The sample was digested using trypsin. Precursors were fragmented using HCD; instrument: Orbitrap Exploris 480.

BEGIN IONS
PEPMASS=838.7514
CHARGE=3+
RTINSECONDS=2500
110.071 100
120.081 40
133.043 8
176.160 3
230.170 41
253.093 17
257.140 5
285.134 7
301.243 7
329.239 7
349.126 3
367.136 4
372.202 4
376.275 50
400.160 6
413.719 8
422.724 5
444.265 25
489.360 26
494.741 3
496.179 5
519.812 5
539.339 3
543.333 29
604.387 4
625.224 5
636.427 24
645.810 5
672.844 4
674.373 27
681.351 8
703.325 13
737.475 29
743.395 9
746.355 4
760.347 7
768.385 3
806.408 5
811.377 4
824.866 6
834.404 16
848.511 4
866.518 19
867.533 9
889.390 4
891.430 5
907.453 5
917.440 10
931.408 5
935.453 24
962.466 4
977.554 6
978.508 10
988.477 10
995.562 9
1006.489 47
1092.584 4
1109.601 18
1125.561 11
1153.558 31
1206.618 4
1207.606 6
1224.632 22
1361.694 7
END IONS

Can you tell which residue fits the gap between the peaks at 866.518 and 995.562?
The gap is 129.044, which matches glutamate (E), residue mass 129.043.

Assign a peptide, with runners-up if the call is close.
[TMT6plex]-VDVMC[Carbamidomethyl]TAFHDNEETFLK[TMT6plex]
Assignment confidence: almost certain, 99%

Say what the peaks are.
110.071 is imm(H), 120.081 is imm(F), 133.043 is imm(C(cam)), 230.170 is tag ion, 253.093 is int(HD), 257.140 is int(FH-CO), 285.134 is int(FH), 301.243 is a1, 329.239 is b1, 367.136 is int(HDN), 376.275 is y1, 400.160 is int(FHD), 444.265 is b2, 489.360 is y2, 496.179 is int(HDNE), 543.333 is b3, 636.427 is y3, 645.810 is b9 2+, 674.373 is b4, 681.351 is y9 2+, 703.325 is b10 2+, 737.475 is y4, 760.347 is b11 2+, 806.408 is a5, 824.866 is b12 2+, 834.404 is b5, 848.511 is y5-H2O, 866.518 is y5, 889.390 is b13 2+, 907.453 is a6, 917.440 is b6-H2O, 931.408 is b14-NH3 2+, 935.453 is b6, 977.554 is y6-H2O, 988.477 is b7-H2O, 995.562 is y6, 1006.489 is b7, 1092.584 is y7-NH3, 1109.601 is y7, 1125.561 is a8, 1153.558 is b8, 1206.618 is y8-H2O, 1207.606 is y8-NH3, 1224.632 is y8, 1361.694 is y9

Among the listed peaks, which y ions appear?
y1, y2, y3, y4, y5, y6, y7, y8 and y9.

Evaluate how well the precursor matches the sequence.
Calculated m/z: 838.7518; error: -0.5 ppm.

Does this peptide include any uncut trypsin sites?
No missed sites.